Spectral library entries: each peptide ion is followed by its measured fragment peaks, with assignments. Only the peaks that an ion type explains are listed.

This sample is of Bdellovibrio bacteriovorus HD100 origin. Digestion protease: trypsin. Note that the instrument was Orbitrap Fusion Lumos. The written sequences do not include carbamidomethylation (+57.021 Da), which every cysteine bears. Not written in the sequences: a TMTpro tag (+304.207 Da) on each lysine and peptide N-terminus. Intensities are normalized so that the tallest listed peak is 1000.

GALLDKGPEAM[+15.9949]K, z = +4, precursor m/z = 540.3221
798.434|78 y4
774.467|257 b5
745.439|122 b9++
716.425|99 internal KGPE
669.391|206 y3
659.443|153 b4
632.399|931 b7++
603.888|560 b6++
598.356|167 y2
548.335|108 internal DK
546.356|1000 b3
534.358|287 y2-CH4SO
518.362|119 a3
490.330|120 internal KG
451.320|644 y1
448.246|117 y5++
433.273|571 b2
405.280|80 a2
362.236|82 b1
305.214|395 intact tag
299.681|90 y2++
267.682|146 y2-CH4SO++
227.102|127 internal PE
Estimated probability: 99%

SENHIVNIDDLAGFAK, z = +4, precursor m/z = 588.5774
885.474|120 b5
778.407|142 b11++ 13C
777.908|111 b11++
772.392|197 b4
726.445|141 y4
721.364|1000 b10++
712.857|133 b10-NH3++
669.429|77 y3
663.851|111 b9++
635.333|138 b3
606.337|199 b8++
549.796|401 b7++
522.356|707 y2
492.775|278 b6++
451.320|932 y1
443.241|375 b5++
386.698|513 b4++
305.215|92 intact tag
120.081|404 imm(F)
Estimated probability: 99%

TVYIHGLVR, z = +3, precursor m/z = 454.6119
956.565|156 y8
857.498|203 y7
781.478|251 b4
694.436|219 y6
668.394|887 b3
640.398|212 a3
581.351|960 y5
564.325|63 y5-NH3
505.330|1000 b2
488.281|80 b6++
487.319|112 b2-H2O
477.336|84 a2
444.293|988 y4
406.262|489 b1
387.272|69 y3
308.172|86 internal IHG
305.214|128 intact tag
291.179|561 y5++
257.161|72 y2-NH3
175.119|474 y1
136.076|438 imm(Y)
110.071|547 imm(H)
Estimated probability: 99%

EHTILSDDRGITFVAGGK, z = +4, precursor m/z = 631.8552
945.007|106 b14++
895.472|444 b13++
821.940|392 b12++
812.932|320 b12-H2O++
712.912|123 y11++
672.361|119 b3
636.399|705 y4
571.314|218 b2
565.362|1000 y3
548.292|97 b12+++
508.340|486 y2
451.319|320 y1
434.256|344 b1
384.221|141 b4-H2O++
336.685|595 b3++
327.680|303 b3-H2O++
305.214|198 intact tag
286.161|353 b2++
120.081|297 imm(F)
Estimated probability: 99%

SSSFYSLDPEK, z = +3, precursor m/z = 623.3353
1191.579|121 b8
963.475|205 b6
945.459|325 b6-H2O
876.439|237 b5
848.448|82 a5
792.443|151 y4
713.378|872 b4
695.367|124 y9++
685.381|223 a4
677.414|1000 y3
580.361|434 y2
566.310|360 b3
562.351|103 y2-H2O
548.300|143 b3-H2O
538.314|56 a3
451.319|680 y1
451.281|56 a2
392.245|66 b1
342.127|274 internal DPE
339.211|595 y3++
316.150|90 internal SLD
305.215|97 intact tag
251.102|59 internal YS
227.102|70 internal PE
201.123|71 internal SL
136.075|392 imm(Y)
120.081|159 imm(F)
Estimated probability: 99%